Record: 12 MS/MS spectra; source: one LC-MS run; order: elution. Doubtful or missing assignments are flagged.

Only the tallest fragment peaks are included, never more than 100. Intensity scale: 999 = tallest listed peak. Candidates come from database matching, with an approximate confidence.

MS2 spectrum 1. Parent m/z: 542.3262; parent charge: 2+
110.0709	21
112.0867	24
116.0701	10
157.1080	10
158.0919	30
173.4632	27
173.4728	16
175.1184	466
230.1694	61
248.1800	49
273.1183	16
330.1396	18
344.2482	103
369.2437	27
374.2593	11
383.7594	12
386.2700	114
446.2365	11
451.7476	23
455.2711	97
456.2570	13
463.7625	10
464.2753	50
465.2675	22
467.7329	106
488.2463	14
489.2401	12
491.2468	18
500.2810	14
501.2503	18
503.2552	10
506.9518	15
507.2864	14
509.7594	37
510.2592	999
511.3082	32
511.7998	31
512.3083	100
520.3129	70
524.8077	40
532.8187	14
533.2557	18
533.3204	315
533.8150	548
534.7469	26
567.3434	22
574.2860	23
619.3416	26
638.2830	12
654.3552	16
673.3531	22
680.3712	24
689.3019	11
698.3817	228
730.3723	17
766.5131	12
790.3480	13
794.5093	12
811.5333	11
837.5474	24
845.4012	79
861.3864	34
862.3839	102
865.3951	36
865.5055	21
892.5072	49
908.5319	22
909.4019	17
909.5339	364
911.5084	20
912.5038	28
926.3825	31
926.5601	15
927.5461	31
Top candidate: [TMT6plex]-RPTPIDR
Confidence: 0.70
Alternatives: none
Interpreted peaks:
ion	m/z
precursor-NH3++	533.8150
y1	175.1184
b6	909.5339
precursor-H2O++	533.3204
y6	698.3817
b1	386.2700
b6++	455.2711
intact tag	230.1694
b6-NH3	892.5072
y1-NH3	158.0919
y6-H2O	680.3712
immonium R-NH3	112.0867
b3-NH3	567.3434
y2-NH3	273.1183
y4	500.2810
b5	794.5093
a5	766.5131
y1-H2O	157.1080

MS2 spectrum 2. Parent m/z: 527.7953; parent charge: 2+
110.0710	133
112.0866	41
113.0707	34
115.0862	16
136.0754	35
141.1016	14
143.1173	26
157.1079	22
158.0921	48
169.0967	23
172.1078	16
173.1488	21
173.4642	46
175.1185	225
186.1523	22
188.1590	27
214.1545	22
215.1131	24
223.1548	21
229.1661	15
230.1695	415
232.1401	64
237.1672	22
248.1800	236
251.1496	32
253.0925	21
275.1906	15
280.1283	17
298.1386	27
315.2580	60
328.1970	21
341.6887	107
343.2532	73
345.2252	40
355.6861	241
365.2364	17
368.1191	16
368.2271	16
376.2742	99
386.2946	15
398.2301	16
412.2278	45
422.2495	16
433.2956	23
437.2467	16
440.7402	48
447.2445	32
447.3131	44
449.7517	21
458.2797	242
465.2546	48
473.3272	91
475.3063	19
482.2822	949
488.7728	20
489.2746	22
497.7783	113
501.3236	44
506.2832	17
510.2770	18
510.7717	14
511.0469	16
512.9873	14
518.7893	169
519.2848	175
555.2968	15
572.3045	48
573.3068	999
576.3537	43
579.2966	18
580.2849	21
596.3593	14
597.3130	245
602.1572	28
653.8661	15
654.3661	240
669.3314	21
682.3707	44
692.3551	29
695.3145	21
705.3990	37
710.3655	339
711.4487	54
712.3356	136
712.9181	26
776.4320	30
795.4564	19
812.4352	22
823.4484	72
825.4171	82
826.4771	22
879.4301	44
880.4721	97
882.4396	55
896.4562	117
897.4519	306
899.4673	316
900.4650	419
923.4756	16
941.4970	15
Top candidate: [TMT6plex]-IDDHIGR
Confidence: 0.99
Alternatives: none
Matched intensity: 60%
Bond coverage: 6 of 6
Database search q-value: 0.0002
Residues the ladder does not order: none
Interpreted peaks:
ion	m/z
b3	573.3068
y4	482.2822
intact tag	230.1695
b4	710.3655
y5	597.3130
b2	458.2797
b4++	355.6861
y1	175.1185
precursor-NH3++	519.2848
precursor-H2O++	518.7893
y6	712.3356
immonium H	110.0710
b6	880.4721
b1	343.2532
b5	823.4484
y2	232.1401
a1	315.2580
b6++	440.7402
y1-NH3	158.0921
y4-NH3	465.2546
b5++	412.2278
a4	682.3707
immonium R-NH3	112.0866
y3	345.2252
HI internal	251.1496
b4-H2O	692.3551
y2-NH3	215.1131
y1-H2O	157.1079
y6-NH3	695.3145
HI-CO internal	223.1548
y3-NH3	328.1970
DH internal	253.0925
y5-NH3	580.2849
a5	795.4564
y5-H2O	579.2966
DDH internal	368.1191
b3-H2O	555.2968

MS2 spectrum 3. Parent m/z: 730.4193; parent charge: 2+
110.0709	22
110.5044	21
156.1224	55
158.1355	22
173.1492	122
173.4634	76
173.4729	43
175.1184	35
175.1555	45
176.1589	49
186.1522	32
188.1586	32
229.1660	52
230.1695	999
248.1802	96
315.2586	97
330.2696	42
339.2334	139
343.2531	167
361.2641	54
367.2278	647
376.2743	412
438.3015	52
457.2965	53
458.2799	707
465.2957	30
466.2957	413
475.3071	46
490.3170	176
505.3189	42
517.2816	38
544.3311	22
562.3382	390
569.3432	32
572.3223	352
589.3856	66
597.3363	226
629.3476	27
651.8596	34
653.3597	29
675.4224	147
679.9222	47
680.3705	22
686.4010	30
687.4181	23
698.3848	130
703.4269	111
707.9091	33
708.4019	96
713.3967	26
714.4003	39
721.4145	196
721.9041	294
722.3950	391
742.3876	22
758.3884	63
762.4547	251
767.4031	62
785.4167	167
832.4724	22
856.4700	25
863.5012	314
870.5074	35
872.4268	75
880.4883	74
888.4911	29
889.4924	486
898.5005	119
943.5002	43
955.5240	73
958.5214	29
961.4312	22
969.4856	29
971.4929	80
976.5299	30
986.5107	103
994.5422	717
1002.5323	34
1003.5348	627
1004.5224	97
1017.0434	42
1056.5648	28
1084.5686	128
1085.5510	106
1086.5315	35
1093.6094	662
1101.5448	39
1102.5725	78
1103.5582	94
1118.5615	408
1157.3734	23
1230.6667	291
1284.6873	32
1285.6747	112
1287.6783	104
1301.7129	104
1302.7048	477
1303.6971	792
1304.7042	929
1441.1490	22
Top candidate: [TMT6plex]-HVMTSIGEK[TMT6plex]
Confidence: 0.99
Alternatives: none
Matched intensity: 44%
Bond coverage: 8 of 8
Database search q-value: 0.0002
Residues the ladder does not order: none
Interpreted peaks:
ion	m/z
intact tag	230.1695
y7	994.5422
y8	1093.6094
b1	367.2278
b2	466.2957
y1	376.2743
y3	562.3382
y6	863.5012
precursor-NH3++	721.9041
y5	762.4547
b3	597.3363
precursor-H2O++	721.4145
b5	785.4167
y4	675.4224
a1	339.2334
b4	698.3848
b8	1084.5686
b6	898.5005
b6-H2O	880.4883
b7	955.5240
b5-H2O	767.4031
a2	438.3015
y2	505.3189
a6	870.5074
a3	569.3432
y7-H2O	976.5299
a8	1056.5648
y3-H2O	544.3311
immonium H	110.0709
b4-H2O	680.3705

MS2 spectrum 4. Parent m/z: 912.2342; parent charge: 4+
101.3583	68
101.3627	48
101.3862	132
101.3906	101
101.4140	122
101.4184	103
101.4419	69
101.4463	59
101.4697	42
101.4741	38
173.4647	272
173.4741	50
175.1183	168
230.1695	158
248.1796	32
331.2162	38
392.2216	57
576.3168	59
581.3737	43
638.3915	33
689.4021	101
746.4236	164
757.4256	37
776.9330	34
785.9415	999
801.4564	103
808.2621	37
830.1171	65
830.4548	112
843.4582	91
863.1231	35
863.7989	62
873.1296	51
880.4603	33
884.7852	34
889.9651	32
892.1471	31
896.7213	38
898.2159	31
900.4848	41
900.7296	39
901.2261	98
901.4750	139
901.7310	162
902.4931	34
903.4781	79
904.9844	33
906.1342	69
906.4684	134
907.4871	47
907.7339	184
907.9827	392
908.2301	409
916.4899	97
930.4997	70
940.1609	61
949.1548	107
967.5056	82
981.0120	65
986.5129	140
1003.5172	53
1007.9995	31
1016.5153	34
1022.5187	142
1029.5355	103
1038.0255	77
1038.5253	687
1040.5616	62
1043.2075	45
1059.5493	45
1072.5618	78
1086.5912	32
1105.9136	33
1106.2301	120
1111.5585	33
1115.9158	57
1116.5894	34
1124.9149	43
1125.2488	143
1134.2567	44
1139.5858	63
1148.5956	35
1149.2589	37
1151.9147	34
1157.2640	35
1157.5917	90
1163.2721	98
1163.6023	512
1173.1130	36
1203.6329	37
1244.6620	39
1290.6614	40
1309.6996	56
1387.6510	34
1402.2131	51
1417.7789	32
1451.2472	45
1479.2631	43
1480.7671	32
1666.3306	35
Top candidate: [TMT6plex]-TTSGLGPGEESTQK[TMT6plex]EDGPK[TMT6plex]EEYGPPLVR
Confidence: 0.99
Alternatives: none
Matched intensity: 54%
Bond coverage: 21 of 27
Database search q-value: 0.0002
Residues the ladder does not order: T2-S3, S11-Q13, P18-K19, P24-L26
Interpreted peaks:
ion	m/z
y12++	785.9415
b16++	1038.5253
y14++	907.9827
precursor-H2O++++	907.7339
y1	175.1183
b6	746.4236
intact tag	230.1695
b26+++ M+1	1125.2488
b23+++	1022.5187
y23+++	986.5129
b20+++ M+1	906.4684
y18+++ M+1	830.4548
b21+++	949.1548
b9	1029.5355
y7	801.4564
b5	689.4021
b14++	916.4899
y13++	843.4582
y22+++	967.5056
y8	930.4997
b20+++	906.1342
y18+++	830.1171
b15++	981.0120
b4	576.3168
b22+++	1003.5172
y19+++	873.1296
y21++	1402.2131
b14-H2O++	907.4871
y25+++	1043.2075
y9	1059.5493
y5	581.3737
y23++	1479.2631
b26+++	1124.9149
b8	900.4848
y18++	1244.6620
b1	331.2162
y11++	757.4256
b19+++	863.1231
y12-H2O++	776.9330
y6	638.3915
y27+++	1105.9136
y15++	1086.5912

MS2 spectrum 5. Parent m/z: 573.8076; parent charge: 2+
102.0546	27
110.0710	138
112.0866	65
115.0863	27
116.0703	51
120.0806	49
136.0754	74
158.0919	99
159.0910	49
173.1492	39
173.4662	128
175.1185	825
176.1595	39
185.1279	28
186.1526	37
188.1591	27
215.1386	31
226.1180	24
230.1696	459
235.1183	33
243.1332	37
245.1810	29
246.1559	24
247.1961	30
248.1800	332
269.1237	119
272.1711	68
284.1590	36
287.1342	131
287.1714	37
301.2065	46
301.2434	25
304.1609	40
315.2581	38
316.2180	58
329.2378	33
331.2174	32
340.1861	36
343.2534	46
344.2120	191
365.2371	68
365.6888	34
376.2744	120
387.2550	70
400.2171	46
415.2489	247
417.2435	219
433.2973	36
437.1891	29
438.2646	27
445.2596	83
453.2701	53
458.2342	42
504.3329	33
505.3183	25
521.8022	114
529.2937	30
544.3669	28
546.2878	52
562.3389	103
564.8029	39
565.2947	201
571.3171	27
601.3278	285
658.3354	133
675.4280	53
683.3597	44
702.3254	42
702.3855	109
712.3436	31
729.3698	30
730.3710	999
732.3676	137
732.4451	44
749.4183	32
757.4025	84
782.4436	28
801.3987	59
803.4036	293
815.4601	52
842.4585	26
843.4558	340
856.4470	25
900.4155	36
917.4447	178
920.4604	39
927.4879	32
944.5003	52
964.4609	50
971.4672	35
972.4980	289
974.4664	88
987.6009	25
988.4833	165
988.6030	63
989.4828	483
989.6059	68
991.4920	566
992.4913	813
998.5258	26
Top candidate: [TMT6plex]-NAWEIER
Confidence: 0.99
Alternatives: none
Matched intensity: 48%
Bond coverage: 6 of 6
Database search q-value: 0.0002
Residues the ladder does not order: none
Interpreted peaks:
ion	m/z
b4	730.3710
y1	175.1185
intact tag	230.1696
b5	843.4558
y6	803.4036
b6	972.4980
b3	601.3278
b2	415.2489
y3	417.2435
precursor-NH3++	565.2947
b1	344.2120
y5	732.3676
y2-NH3	287.1342
y1-NH3	158.0919
a2	387.2550
immonium R-NH3	112.0866
a1	316.2180
y4	546.2878
a6	944.5003
a5	815.4601
immonium W	159.0910
y3-NH3	400.2171
y2	304.1609
precursor-H2O++	564.8029
EI internal	243.1332
EI-CO internal	215.1386
immonium E	102.0546

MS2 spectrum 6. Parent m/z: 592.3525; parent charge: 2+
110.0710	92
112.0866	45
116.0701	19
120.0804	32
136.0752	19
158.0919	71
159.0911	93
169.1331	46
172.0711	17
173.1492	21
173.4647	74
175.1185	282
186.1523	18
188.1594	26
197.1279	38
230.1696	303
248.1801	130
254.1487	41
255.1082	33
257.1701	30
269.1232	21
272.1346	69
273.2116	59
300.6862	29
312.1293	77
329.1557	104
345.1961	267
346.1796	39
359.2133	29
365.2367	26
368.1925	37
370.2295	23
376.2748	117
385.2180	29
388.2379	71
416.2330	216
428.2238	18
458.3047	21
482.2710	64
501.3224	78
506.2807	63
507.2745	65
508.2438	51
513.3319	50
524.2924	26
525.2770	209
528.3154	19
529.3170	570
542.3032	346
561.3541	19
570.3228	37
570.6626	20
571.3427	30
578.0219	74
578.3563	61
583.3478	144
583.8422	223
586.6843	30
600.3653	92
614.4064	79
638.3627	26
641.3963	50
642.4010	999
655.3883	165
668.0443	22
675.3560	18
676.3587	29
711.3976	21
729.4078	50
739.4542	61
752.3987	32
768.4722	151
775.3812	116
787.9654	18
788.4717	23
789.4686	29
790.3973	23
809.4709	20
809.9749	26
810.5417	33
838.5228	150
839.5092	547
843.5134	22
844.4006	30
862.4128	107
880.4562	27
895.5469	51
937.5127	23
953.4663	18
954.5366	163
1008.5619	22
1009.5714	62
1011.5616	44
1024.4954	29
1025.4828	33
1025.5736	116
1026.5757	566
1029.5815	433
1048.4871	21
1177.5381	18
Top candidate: [TMT6plex]-DALLPVGNR
Confidence: 0.99
Alternatives: none
Matched intensity: 58%
Bond coverage: 8 of 8
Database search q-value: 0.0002
Residues the ladder does not order: none
Interpreted peaks:
ion	m/z
b4	642.4010
b3	529.3170
y8	839.5092
y5	542.3032
intact tag	230.1696
y1	175.1185
b1	345.1961
precursor-NH3++	583.8422
b2	416.2330
y5-NH3	525.2770
y6	655.3883
y7	768.4722
b6	838.5228
precursor-H2O++	583.3478
y3-NH3	329.1557
a4	614.4064
a3	501.3224
a2	388.2379
y1-NH3	158.0919
y2-NH3	272.1346
b5	739.4542
b7	895.5469
PV-CO internal	169.1331
immonium R-NH3	112.0866
PVG internal	254.1487
y3	346.1796
PV internal	197.1279
PVGN internal	368.1925
y6-NH3	638.3627
y4-NH3	428.2238
GN internal	172.0711

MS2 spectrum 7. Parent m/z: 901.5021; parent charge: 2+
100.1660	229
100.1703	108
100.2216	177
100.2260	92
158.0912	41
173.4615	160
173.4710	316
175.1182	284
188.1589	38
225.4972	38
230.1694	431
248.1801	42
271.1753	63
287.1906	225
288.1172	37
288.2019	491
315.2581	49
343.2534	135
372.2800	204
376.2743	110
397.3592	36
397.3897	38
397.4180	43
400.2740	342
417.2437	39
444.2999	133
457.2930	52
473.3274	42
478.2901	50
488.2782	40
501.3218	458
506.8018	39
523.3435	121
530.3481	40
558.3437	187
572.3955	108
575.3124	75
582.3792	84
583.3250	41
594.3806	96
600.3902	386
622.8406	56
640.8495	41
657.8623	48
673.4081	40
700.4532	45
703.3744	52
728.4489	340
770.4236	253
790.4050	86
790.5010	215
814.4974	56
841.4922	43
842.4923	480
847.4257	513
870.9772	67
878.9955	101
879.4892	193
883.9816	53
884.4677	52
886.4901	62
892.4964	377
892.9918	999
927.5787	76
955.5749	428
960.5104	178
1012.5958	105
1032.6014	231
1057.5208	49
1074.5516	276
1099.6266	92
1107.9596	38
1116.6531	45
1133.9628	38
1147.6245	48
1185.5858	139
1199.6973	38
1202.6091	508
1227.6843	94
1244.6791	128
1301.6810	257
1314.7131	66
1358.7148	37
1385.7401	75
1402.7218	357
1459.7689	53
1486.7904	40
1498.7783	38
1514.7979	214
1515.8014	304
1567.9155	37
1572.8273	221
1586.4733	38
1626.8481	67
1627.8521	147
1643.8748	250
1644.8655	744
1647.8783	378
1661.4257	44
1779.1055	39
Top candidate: [TMT6plex]-GLTVQNIGSQSAELR
Confidence: 0.99
Alternatives: none
Matched intensity: 60%
Bond coverage: 14 of 14
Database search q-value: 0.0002
Residues the ladder does not order: none
Interpreted peaks:
ion	m/z
precursor-NH3++	892.9918
y8	847.4257
y11	1202.6091
y2	288.2019
b6	842.4923
b3	501.3218
intact tag	230.1694
b7	955.5749
b4	600.3902
precursor-H2O++	892.4964
y13	1402.7218
b2	400.2740
b5	728.4489
y14	1515.8014
y1	175.1182
y10	1074.5516
y12	1301.6810
b1	287.1906
b13	1514.7979
a2	372.2800
y9	960.5104
y11-NH3	1185.5858
a4	572.3955
b8	1012.5958
b10	1227.6843
b9	1099.6266
y7	790.4050
b4-H2O	582.3792
a7	927.5787
y5	575.3124
b11	1314.7131
y2-NH3	271.1753
a6	814.4974
y6	703.3744
y10-NH3	1057.5208
a5	700.4532
a3	473.3274
y1-NH3	158.0912
y4	488.2782
y3	417.2437
a10	1199.6973
y14-NH3	1498.7783
SAE internal	288.1172

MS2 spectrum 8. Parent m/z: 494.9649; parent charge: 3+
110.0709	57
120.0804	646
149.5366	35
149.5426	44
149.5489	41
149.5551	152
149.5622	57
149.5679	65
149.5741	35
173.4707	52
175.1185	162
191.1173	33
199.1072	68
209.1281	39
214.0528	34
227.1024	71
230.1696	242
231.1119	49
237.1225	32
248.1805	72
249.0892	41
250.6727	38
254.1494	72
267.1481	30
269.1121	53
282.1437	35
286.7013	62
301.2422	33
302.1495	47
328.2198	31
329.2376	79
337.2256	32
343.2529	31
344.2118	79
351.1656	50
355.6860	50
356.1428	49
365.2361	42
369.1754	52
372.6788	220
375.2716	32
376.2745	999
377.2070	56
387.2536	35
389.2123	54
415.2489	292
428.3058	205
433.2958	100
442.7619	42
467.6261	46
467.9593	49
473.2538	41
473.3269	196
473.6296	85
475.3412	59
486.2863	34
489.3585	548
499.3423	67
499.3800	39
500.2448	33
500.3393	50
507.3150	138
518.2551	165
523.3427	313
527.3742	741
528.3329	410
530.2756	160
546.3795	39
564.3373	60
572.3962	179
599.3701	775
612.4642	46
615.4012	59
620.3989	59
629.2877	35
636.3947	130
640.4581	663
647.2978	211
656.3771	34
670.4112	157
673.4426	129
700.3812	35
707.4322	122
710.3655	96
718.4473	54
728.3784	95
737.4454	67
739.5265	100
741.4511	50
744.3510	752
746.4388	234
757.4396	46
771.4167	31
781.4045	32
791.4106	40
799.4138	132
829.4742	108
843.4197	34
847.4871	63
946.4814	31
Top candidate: [TMT6plex]-VVVIVPEEVDR
Confidence: 0.90
Alternatives: none
Matched intensity: 30%
Bond coverage: 9 of 10
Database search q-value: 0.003
Residues the ladder does not order: V9-D10
Interpreted peaks:
ion	m/z
y6	744.3510
b3	527.3742
b4	640.4581
intact tag	230.1696
y6++	372.6788
y5	647.2978
b2	428.3058
y4	518.2551
y1	175.1185
b5	739.5265
b1	329.2376
y3	389.2123
PEE internal	356.1428
a4	612.4642
a3	499.3800
y5-H2O	629.2877
y7	843.4197
y4-H2O	500.2448
a1	301.2422

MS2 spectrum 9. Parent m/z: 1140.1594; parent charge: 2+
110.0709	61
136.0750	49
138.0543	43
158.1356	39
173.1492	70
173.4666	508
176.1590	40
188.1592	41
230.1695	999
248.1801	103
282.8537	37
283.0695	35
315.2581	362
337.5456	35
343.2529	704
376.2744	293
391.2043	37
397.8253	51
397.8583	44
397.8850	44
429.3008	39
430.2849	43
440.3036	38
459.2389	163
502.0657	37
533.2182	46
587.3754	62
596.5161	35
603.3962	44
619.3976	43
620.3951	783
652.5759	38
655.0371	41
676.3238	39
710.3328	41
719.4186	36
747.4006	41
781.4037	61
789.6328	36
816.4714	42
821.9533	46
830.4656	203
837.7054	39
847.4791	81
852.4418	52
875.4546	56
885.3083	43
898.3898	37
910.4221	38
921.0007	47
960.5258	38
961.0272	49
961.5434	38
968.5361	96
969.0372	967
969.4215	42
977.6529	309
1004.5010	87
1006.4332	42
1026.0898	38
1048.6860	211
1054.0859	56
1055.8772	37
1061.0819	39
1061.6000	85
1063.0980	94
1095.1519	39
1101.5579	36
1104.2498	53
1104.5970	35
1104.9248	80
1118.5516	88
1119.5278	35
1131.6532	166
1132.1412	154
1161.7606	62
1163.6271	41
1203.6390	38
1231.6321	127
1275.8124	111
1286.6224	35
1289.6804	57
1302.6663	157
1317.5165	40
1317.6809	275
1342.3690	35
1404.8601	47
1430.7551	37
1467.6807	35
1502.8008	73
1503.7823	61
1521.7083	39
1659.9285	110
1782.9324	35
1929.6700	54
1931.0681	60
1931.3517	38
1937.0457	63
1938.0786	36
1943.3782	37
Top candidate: [TMT6plex]-LPFC[Carbamidomethyl]QENLAK[TMT6plex]PFK[TMT6plex]
Confidence: 0.99
Alternatives: none
Matched intensity: 60%
Bond coverage: 11 of 12
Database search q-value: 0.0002
Residues the ladder does not order: P11-F12
Interpreted peaks:
ion	m/z
intact tag	230.1695
y12++	969.0372
y3	620.3951
b1	343.2529
a1	315.2581
y4	977.6529
y1	376.2744
y5	1048.6860
b10++	830.4656
precursor-NH3++	1131.6532
b9	1302.6663
b8	1231.6321
y7	1275.8124
b10	1659.9285
b7	1118.5516
b6	1004.5010
y12	1937.0457
b3	587.3754
y6	1161.7606
b5	875.4546
y12-NH3++ M+1	961.0272
y8	1404.8601
b10-NH3++	821.9533
PFC[Carbamidomethyl]Q internal	533.2182
b4	747.4006
AK[TMT6plex] internal	429.3008
y12-NH3++	960.5258
b2	440.3036
a8	1203.6390

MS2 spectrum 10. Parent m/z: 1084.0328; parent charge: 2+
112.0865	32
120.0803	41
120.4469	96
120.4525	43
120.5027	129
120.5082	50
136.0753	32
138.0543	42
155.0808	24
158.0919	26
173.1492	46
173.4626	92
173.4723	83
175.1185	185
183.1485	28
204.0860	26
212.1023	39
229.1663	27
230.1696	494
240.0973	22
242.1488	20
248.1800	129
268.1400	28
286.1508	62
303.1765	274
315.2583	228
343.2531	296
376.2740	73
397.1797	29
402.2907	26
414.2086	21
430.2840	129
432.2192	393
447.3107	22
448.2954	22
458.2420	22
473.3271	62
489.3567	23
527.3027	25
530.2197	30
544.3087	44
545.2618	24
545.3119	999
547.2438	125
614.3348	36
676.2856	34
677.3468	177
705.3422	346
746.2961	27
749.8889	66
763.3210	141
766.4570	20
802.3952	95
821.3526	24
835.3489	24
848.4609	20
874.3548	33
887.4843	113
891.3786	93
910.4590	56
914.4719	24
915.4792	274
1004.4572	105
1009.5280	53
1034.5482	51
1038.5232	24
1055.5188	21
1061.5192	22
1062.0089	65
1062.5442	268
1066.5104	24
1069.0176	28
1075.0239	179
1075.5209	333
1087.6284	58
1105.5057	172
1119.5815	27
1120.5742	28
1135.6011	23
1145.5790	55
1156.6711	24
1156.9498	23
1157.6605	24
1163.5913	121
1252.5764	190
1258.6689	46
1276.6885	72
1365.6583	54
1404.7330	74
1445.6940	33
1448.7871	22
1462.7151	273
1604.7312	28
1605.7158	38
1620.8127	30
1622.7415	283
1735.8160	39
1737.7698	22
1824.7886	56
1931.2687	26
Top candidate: [TMT6plex]-LSDC[Carbamidomethyl]PIFTLQSEDEQR
Confidence: 0.99
Alternatives: none
Matched intensity: 79%
Bond coverage: 15 of 15
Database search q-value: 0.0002
Residues the ladder does not order: none
Interpreted peaks:
ion	m/z
b3	545.3119
intact tag	230.1696
y3	432.2192
b4	705.3422
precursor-NH3++	1075.5209
b1	343.2531
y13	1622.7415
y2	303.1765
b6	915.4792
y12	1462.7151
b7	1062.5442
a1	315.2583
y10	1252.5764
y1	175.1185
precursor-H2O++	1075.0239
a4	677.3468
y9	1105.5057
y6	763.3210
b2	430.2840
y4	547.2438
b8	1163.5913
a6	887.4843
y8	1004.4572
b5	802.3952
y7	891.3786
b10	1404.7330
b9	1276.6885
y2-NH3	286.1508
y15	1824.7886
b8-H2O	1145.5790
y11	1365.6583
a7	1034.5482
b9-H2O	1258.6689
immonium F	120.0803
b13	1735.8160
y13-NH3	1605.7158
y5	676.2856
y7-NH3	874.3548
y12-NH3	1445.6940
immonium R-NH3	112.0865
b12	1620.8127
y4-NH3	530.2197
y13-H2O	1604.7312
y6-NH3	746.2961
y1-NH3	158.0919
a2	402.2907
b3-H2O	527.3027
a8	1135.6011
y14	1737.7698
y3-H2O	414.2086
LQ internal	242.1488

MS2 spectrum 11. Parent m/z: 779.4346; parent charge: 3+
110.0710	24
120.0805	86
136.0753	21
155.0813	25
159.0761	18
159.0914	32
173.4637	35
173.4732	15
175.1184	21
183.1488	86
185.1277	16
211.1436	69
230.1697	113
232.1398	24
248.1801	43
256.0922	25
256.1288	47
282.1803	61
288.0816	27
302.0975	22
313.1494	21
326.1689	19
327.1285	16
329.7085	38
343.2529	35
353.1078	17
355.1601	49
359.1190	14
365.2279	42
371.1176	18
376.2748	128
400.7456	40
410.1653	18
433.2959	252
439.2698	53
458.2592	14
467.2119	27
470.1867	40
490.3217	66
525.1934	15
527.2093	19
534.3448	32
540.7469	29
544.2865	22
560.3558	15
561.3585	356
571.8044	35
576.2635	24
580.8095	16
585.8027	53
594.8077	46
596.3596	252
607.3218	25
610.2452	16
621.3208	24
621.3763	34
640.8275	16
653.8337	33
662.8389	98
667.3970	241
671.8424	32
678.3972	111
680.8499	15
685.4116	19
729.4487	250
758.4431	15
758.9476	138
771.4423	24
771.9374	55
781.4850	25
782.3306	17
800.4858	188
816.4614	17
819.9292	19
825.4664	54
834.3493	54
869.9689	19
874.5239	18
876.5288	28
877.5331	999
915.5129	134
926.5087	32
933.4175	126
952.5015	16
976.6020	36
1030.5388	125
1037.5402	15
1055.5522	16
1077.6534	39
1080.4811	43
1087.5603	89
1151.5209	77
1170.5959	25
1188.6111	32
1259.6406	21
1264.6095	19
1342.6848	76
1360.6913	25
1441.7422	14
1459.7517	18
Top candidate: [TMT6plex]-LFAPAADDGTATVPLAYGK[TMT6plex]
Confidence: 0.99
Alternatives: none
Matched intensity: 66%
Bond coverage: 16 of 18
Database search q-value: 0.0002
Residues the ladder does not order: P4-A5, P14-L15
Interpreted peaks:
ion	m/z
y6	877.5331
b3	561.3585
y2	433.2959
y3	596.3596
b5	729.4487
y4	667.3970
b6	800.4858
b7	915.5129
y1	376.2748
b8	1030.5388
intact tag	230.1697
b9	1087.5603
PL-CO internal	183.1488
immonium F	120.0805
b12-H2O	1342.6848
PL internal	211.1436
b2	490.3217
PLA internal	282.1803
y6++	439.2698
PAAD internal	355.1601
PAADD internal	470.1867
y8	1077.6534
y7	976.6020
b1	343.2529
b10	1188.6111
DDG internal	288.0816
b12	1360.6913
b10-H2O	1170.5959
ADD internal	302.0975
immonium Y	136.0753
b11	1259.6406
PAADDG internal	527.2093
b13	1459.7517
GT internal	159.0761
LA internal	185.1277
b13-H2O	1441.7422
ADDG internal	359.1190

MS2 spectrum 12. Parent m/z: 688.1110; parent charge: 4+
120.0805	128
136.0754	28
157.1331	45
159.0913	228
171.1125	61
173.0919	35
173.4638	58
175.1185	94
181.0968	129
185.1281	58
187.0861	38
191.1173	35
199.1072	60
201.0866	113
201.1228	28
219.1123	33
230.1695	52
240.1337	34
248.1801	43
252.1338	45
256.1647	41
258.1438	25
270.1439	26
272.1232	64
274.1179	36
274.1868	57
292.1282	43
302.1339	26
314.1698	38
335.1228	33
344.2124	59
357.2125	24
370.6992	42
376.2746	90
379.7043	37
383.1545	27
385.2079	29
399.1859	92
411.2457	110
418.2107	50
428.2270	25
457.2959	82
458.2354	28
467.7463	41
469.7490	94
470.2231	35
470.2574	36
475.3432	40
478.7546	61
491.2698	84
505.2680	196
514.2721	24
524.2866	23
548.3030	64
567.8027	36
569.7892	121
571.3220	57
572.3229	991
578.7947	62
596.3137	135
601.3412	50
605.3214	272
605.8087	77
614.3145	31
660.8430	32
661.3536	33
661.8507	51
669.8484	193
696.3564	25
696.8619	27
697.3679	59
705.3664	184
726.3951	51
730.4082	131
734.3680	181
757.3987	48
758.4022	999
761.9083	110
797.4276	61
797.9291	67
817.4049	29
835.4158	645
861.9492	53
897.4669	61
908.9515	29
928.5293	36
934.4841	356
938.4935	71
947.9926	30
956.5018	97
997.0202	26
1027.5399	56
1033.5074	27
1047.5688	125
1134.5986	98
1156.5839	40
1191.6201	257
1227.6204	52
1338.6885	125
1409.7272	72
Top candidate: [TMT6plex]-NIDWPTAEALAFGSLVTEGHHVR
Confidence: 0.99
Alternatives: none
Matched intensity: 82%
Bond coverage: 22 of 22
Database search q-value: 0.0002
Residues the ladder does not order: none
Interpreted peaks:
ion	m/z
b4	758.4022
b3	572.3229
y7	835.4158
y8	934.4841
y5	605.3214
y11	1191.6201
immonium W	159.0913
y12++	669.8484
y13++	705.3664
y6	734.3680
y11++	596.3137
a4	730.4082
PT-H2O internal	181.0968
immonium F	120.0805
y12	1338.6885
y9	1047.5688
AE internal	201.0866
y3	411.2457
y14++	761.9083
y10	1134.5986
b6	956.5018
y1	175.1185
PTAE internal	399.1859
b2	457.2959
y13	1409.7272
b6-H2O	938.4935
y15++ M+1	797.9291
AEA internal	272.1232
y4	548.3030
y17++	897.4669
PT-CO internal	171.1125
y15++	797.4276
PT internal	199.1072
b1	344.2124
AL internal	185.1281
y2	274.1868
b7	1027.5399
y16++	861.9492
b9	1227.6204
intact tag	230.1695
y7++	418.2107
AL-CO internal	157.1331
PTA-H2O internal	252.1338
FGS internal	292.1282
y8++	467.7463
ALA internal	256.1647
b8	1156.5839
EAL internal	314.1698
y10++	567.8027
FGS-H2O internal	274.1179
PTAEA internal	470.2231
TA internal	173.0919
AF-CO internal	191.1173
GSL-H2O internal	240.1337
AF internal	219.1123
y12-H2O++	660.8430
y18++	947.9926
AEAL internal	385.2079
y7-H2O	817.4049
SL internal	201.1228
y13-H2O++ M+1	696.8619
PTA internal	270.1439
TAE internal	302.1339
y13-H2O++	696.3564
GSL internal	258.1438
GSLV internal	357.2125
y9++	524.2866

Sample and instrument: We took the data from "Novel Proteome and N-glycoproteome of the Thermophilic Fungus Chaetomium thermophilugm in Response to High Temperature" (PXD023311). Species sampled: Thermochaetoides thermophila. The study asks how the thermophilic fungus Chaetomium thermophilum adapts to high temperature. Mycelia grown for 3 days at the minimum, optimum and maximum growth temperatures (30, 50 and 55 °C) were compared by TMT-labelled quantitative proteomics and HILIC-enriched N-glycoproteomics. Sample details: strain: CGMCC 3.17990; material: mycelium; medium: CCM medium; time: 3 days growth; temperature: 30, 50 and 55 °C mixed in one TMT set; fraction: 9. Protease for the digest: trypsin. The measurements used Q Exactive Plus as the mass spectrometer and HCD for fragmentation.